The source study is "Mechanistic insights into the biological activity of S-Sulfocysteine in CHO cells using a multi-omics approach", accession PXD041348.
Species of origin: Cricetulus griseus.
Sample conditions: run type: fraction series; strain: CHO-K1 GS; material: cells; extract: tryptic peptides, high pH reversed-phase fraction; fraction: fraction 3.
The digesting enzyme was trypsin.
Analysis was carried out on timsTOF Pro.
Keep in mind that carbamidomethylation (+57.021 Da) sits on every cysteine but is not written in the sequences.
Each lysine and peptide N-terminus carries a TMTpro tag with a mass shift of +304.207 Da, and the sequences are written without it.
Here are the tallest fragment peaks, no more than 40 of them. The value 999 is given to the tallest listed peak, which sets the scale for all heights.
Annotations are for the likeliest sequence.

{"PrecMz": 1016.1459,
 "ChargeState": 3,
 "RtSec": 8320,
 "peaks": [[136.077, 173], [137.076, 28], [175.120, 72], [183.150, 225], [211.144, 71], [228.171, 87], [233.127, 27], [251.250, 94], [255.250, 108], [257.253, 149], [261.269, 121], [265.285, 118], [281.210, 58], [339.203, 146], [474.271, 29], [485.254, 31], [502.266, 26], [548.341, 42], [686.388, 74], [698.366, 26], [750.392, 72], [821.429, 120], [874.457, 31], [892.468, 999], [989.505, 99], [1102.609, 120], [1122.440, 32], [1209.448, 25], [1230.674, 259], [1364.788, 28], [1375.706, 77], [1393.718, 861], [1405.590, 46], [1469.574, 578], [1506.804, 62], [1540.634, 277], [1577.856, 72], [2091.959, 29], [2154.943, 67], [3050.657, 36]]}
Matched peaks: 175.12 = y1 | 485.25 = y3 | 1122.44 = y9 | 1209.45 = y10 | 1469.57 = y12 | 1540.63 = y13 | 2154.94 = y18 | 548.34 = b3 | 750.39 = b5 | 821.43 = b6 | 892.47 = b7 | 989.51 = b8 | 1102.61 = b9 | 1230.67 = b10 | 1393.72 = b11 | 1506.80 = b12 | 1577.86 = b13 | 1405.59 = y12-CH4SO | 874.46 = b7-H2O | 1375.71 = b11-H2O | 183.15 = PL-CO internal | 211.14 = PL internal | 339.20 = PLQ internal | 502.27 = PLQY internal | 686.39 = PLQYLA internal | 136.08 = immonium Y
Peptide call: ATASDAAPLQYLAPYSGCSM[+15.9949]GEYFR (confidence 99%)
Modifications: oxidation on M20 | Monoisotopic mass: 3045.4173 Da | Precursor mass error: -0.5 ppm | Share of listed intensity explained: 83% | Backbone bonds with an ion: 14 of 24 | Neutral mass: 3045.416 Da